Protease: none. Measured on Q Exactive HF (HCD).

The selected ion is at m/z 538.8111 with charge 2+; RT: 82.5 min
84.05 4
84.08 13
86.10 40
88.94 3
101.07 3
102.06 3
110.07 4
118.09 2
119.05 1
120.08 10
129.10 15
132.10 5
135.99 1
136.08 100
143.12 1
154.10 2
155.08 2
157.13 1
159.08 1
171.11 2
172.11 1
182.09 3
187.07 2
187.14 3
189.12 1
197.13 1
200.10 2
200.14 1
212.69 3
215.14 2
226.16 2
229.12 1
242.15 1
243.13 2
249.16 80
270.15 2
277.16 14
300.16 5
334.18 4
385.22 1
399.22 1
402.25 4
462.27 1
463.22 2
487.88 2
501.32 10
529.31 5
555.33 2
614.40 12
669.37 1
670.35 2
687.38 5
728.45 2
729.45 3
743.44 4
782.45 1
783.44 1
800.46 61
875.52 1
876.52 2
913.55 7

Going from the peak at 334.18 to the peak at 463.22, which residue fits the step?
The spacing comes out at 129.04. That corresponds to glutamate (E), residue mass 129.04.

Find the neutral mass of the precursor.
1075.608 Da = 2 × (m/z − 1.00728).

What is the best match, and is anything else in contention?
YLGEIVRNI
Confidence: very high, 99%

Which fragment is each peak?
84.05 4 imm E-18
84.08 13 ?
86.10 40 imm L/I
88.94 3 ?
101.07 3 ?
102.06 3 imm E
110.07 4 ?
118.09 2 ?
119.05 1 ?
120.08 10 ?
129.10 15 ?
132.10 5 y(1)
135.99 1 ?
136.08 100 imm Y
143.12 1 int(LG-28)
154.10 2 ?
155.08 2 ?
157.13 1 ?
159.08 1 int(GE-28)
171.11 2 int(LG)
172.11 1 ?
182.09 3 ?
187.07 2 int(GE)
187.14 3 ?
189.12 1 ?
197.13 1 ?
200.10 2 ?
200.14 1 ?
212.69 3 ?
215.14 2 int(EI-28)
226.16 2 ?
229.12 1 y(2)-17
242.15 1 ?
243.13 2 int(EI)
249.16 80 a(2)
270.15 2 ?
277.16 14 b(2)
300.16 5 int(LGE)
334.18 4 b(3)
385.22 1 y(3)-17
399.22 1 int(GEIV)
402.25 4 y(3)
462.27 1 ?
463.22 2 b(4)
487.88 2 ?
501.32 10 y(4)
529.31 5 ?
555.33 2 ?
614.40 12 y(5)
669.37 1 ?
670.35 2 ?
687.38 5 ?
728.45 2 ?
729.45 3 ?
743.44 4 y(6)
782.45 1 y(7)-18
783.44 1 y(7)-17
800.46 61 y(7)
875.52 1 ?
876.52 2 ?
913.55 7 y(8)

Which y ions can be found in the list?
y1, y3, y4, y5, y6, y7 and y8.

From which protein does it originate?
Hexokinase-1 (HK1, P19367), residues 749 to 757 (not unique: other genes encoding it, 1).

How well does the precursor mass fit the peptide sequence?
The calculated value is m/z 538.8086, and the resulting error is +4.7 ppm.

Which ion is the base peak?
The ion observed at m/z 136.08 is imm Y. It represents the immonium ion of tyrosine.